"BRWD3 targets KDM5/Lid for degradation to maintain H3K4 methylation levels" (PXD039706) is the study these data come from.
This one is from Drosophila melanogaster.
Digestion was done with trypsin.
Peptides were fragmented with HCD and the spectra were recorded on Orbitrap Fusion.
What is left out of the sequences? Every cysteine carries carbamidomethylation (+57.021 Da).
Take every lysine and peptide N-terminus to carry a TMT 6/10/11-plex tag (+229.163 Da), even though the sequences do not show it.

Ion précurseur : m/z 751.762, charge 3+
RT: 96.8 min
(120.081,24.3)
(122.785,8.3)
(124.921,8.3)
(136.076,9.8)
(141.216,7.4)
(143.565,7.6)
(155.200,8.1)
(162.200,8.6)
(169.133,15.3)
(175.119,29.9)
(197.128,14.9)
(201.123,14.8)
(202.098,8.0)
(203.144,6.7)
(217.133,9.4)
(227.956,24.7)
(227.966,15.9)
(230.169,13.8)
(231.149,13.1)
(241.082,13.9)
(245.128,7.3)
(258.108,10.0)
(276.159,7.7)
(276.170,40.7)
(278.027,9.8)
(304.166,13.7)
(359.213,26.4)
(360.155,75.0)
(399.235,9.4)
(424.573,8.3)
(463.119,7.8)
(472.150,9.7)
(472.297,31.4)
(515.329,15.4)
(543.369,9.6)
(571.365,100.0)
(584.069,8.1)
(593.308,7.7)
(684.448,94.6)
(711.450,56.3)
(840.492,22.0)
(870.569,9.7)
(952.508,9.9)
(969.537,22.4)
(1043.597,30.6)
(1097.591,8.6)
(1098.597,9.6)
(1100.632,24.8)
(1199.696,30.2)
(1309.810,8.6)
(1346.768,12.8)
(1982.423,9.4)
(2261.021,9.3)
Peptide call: ELVLPFDLQEEPVVQLR 99%
Formula: C101[13C]4H170N23[15N]O30 | Calculated mass: 2252.2619 Da | Explained intensity: 63% | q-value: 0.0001
Annotation: 120.081 -> Imm-F; 169.133 -> int PV-28; 175.119 -> y1; 197.128 -> int PV; 217.133 -> int PF-28; 230.169 -> whole tag; 245.128 -> int PF; 258.108 -> int QE; 359.213 -> b1; 360.155 -> int PFD; 399.235 -> y3-17; 472.297 -> b2; 515.329 -> y4; 543.369 -> a3; 571.365 -> b3; 684.448 -> b4; 711.450 -> y6; 840.492 -> y7; 952.508 -> y8-17; 969.537 -> y8; 1043.597 -> b7; 1097.591 -> y9; 1098.597 -> y9 13C